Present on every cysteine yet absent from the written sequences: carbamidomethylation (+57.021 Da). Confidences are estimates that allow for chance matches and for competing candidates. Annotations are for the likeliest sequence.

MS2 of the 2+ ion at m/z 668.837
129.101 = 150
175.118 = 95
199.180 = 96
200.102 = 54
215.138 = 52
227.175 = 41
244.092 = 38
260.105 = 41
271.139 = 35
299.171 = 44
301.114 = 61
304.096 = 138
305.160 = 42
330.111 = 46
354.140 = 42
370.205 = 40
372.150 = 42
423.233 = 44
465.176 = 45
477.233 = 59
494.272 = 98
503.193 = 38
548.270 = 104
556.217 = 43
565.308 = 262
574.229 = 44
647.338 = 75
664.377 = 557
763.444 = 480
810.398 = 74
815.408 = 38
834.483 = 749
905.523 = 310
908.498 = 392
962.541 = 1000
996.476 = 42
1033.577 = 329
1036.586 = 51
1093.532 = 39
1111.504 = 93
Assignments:
ion	m/z
y1	175.118
y3	423.233
y4	494.272
y5	565.308
y6	664.377
y7	763.444
y8	834.483
y9	905.523
y10	962.541
y11	1033.577
b3	304.096
b6	503.193
b7	574.229
y2-NH3	305.160
b7-H2O	556.217
int(AGA)	200.102
int(MAG)	260.105
int(AGAA)	271.139
int(GAAV)	299.171
Candidate sequences:
1. GDMAGAAVVAATFR (confidence 0.99)
PTMs: none
Residues the ladder does not order: G1-M3, T12-F13

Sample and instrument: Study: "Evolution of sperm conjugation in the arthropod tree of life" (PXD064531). Conditions of this sample: organism: Cuerna striata; material: spermatostyles (pooled from several males); extract: SDS-PAGE gel slice, in-gel tryptic digest; fraction: gel slice 4. The proteins had been digested by trypsin. These spectra were measured on Orbitrap Fusion Lumos.